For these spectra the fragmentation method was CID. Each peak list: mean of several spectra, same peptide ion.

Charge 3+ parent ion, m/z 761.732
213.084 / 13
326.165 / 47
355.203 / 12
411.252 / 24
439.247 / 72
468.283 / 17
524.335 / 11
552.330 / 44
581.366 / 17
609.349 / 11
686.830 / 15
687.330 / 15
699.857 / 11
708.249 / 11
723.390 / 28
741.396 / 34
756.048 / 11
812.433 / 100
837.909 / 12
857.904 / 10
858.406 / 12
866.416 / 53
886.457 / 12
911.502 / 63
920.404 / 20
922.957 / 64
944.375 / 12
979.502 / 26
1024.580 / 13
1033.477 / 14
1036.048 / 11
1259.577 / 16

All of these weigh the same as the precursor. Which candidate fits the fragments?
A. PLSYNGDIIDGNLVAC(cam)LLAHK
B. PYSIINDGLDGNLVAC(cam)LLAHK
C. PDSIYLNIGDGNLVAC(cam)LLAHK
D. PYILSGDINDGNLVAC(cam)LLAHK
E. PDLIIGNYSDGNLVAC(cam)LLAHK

E fits best.

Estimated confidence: very high, 99%
Ion assignments: y3 355.203, y4 468.283, y5 581.366, y6 741.396, y7 812.433, y8 911.502, y9 1024.580, y15²⁺ 837.909, y16²⁺ 866.416, y17²⁺ 922.957, y18²⁺ 979.502, y19²⁺ 1036.048, b2 213.084, b3 326.165, b4 439.247, b5 552.330, b6 609.349, b7 723.390, b8 886.457, b12 1259.577, y16-NH3²⁺ 857.904, a4 411.252, a5 524.335, prec-NH3³⁺ 756.048, y16-NH3²⁺ iso1 858.406